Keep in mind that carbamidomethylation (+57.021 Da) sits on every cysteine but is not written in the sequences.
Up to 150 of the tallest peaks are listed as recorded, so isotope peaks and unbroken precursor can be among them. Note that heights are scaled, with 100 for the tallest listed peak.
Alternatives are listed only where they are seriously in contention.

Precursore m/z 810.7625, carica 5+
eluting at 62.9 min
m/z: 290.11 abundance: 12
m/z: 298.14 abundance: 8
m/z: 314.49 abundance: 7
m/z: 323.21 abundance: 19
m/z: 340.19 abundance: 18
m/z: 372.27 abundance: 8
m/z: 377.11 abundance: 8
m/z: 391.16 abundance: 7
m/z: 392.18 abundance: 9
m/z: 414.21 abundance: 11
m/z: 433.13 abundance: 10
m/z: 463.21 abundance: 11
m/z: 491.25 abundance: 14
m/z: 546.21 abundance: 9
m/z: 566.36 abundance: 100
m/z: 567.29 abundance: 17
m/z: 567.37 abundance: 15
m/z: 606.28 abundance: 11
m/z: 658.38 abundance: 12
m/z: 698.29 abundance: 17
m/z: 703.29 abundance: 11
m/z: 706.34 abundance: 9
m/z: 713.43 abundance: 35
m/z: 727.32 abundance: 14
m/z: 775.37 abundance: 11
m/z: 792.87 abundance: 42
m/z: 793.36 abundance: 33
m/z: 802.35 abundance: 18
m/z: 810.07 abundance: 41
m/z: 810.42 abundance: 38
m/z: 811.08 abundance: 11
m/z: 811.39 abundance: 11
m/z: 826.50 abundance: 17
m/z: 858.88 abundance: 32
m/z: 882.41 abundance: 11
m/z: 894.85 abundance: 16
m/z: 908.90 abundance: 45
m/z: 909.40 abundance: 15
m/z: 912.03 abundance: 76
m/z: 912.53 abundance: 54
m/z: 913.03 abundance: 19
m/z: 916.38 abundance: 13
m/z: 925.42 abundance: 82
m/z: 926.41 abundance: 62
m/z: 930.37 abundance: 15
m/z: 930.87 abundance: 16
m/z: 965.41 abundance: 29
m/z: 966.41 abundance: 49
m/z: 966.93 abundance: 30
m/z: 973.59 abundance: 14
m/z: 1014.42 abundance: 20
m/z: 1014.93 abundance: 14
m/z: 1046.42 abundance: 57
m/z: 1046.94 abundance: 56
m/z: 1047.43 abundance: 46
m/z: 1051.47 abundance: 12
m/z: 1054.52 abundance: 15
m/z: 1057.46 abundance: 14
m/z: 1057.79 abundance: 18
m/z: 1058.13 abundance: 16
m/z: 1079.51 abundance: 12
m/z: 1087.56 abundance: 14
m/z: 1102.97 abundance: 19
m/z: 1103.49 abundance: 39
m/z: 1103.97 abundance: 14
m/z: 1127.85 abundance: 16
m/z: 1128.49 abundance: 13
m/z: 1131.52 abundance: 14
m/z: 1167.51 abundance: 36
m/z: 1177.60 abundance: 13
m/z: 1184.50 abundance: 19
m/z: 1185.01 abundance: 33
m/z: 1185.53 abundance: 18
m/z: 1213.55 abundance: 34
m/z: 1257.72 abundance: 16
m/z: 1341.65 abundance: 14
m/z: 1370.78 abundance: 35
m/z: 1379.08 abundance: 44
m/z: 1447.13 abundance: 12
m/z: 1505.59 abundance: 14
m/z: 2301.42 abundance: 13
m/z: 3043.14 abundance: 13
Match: FAGNYDLVYLHCEVYLCDTMNEKCKPTCSGTRF isolated at M+1
Chance of being right: 0.80
Alternative assignments: FAGN(deam)YDLVYLHCEVYLCDTMNEKCKPTCSGTRF - 0.05
Measured neutral mass: 4048.776 Da (M+1 peak)
Peak annotations (first sequence):
- y(5), 567.29
- y(6), 727.32
- y(8), 925.42
- y(8)++, 463.21
- y(10), 1213.55
- y(11), 1341.65
- y(13)++, 792.87
- y(15)++, 908.90
- y(15)+++, 606.28
- y(16)++, 966.41
- y(17)++, 1046.42
- y(18)++, 1102.97
- y(19)++, 1184.50
- y(23)++, 1447.13
- y(27)+++, 1127.85
- b(19)++, 1167.51
- int(CDT), 377.11
- int(YLH), 414.21
- y(15)++ iso1, 909.40
- y(8) iso1, 926.41
- y(19)++ iso1, 1185.01

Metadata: The sample was prepared from Homo sapiens. The sample: material: urine; method: MStern blot, Q Exactive, 75 min gradient, DDA. Fragmentation by HCD.